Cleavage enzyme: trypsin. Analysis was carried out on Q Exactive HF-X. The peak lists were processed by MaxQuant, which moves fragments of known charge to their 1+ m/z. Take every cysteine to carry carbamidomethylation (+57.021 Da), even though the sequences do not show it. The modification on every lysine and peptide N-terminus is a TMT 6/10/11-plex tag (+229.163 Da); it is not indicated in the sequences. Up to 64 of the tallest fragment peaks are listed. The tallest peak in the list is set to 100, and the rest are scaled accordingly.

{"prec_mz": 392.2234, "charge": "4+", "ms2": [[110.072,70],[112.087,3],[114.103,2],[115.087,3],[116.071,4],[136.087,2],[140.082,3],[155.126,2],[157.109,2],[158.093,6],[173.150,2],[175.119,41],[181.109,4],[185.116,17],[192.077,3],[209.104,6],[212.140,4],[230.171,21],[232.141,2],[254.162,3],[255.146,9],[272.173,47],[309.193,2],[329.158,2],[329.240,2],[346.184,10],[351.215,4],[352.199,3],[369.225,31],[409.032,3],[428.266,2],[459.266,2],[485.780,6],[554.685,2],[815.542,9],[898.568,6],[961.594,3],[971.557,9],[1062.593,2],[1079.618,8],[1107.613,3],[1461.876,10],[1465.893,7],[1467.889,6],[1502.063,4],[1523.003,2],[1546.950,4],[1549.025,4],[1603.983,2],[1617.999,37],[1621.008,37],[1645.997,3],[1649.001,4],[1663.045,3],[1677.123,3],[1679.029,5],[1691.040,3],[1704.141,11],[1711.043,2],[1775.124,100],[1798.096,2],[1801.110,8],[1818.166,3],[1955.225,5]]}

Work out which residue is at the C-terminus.
Arginine [R].

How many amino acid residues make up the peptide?
11 residues in total.

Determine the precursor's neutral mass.
Take the m/z, subtract 1.00728, multiply what remains by 4, and you get 1564.864 Da.

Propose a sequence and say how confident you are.
1. VEQIRDHINGR [0.99]

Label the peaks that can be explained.
175.119,y1
232.141,y2
346.184,y3
459.266,y4
329.240,b1
428.266,b5++
485.780,b6++
1107.613,b7
157.109,y1-H2O
158.093,y1-NH3
329.158,y3-NH3
1079.618,a7
110.072,imm. H
112.087,imm. R-NH3
230.171,tag ion

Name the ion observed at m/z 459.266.
m/z 459.266 is assigned as y4, that is, the last 4 residues (INGR), charge 1+.